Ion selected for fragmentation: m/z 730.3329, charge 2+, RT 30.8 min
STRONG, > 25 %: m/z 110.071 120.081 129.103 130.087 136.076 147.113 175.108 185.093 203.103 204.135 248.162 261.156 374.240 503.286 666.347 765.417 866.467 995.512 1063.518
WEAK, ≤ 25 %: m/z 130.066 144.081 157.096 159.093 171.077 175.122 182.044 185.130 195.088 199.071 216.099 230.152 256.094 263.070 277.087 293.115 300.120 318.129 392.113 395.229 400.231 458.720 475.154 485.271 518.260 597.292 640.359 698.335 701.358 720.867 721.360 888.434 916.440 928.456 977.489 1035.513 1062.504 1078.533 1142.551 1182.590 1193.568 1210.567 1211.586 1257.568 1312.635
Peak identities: 129.103 (y_1-18); 130.087 (y_1-17); 136.076 (imm Y); 147.113 (y_1); 175.108 (a_2); 185.093 (b_2-18); 203.103 (b_2); 204.135 (y_2); 261.156 (y_3); 263.070 (internal DM[Oxidation]); 277.087 (internal M[Oxidation]E); 293.115 (internal YE); 300.120 (b_3-18); 318.129 (b_3); 374.240 (y_4); 392.113 (internal DM[Oxidation]E); 485.271 (y_5-18); 503.286 (y_5); 666.347 (y_6); 698.335 (p-64(2+)); 765.417 (y_7); 866.467 (y_8); 977.489 (y_9-18); 995.512 (y_9); 1142.551 (y_10); 1193.568 (y_11-64); 1257.568 (y_11)
Assignment: TTDM[Oxidation]ETVYELGGK
Assignment confidence: secure, 99%
Elemental formula: C61H98N14O25S
Theoretical neutral mass: 1458.6548 Da
Mass error: -2.5 ppm
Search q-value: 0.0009
Precursor neutral mass: 1458.651 Da

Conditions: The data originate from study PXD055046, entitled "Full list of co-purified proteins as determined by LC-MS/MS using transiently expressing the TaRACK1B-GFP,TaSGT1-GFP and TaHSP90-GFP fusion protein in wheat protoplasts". Origin (species): Triticum aestivum. Sample details: material: protoplasts; genotype: transient expression of TaSGT1-GFP; treatment: bait TaSGT1-GFP; time: 16 h after transfection; extract: immunoprecipitation eluate. The proteins were cleaved with trypsin. Fragmented by HCD.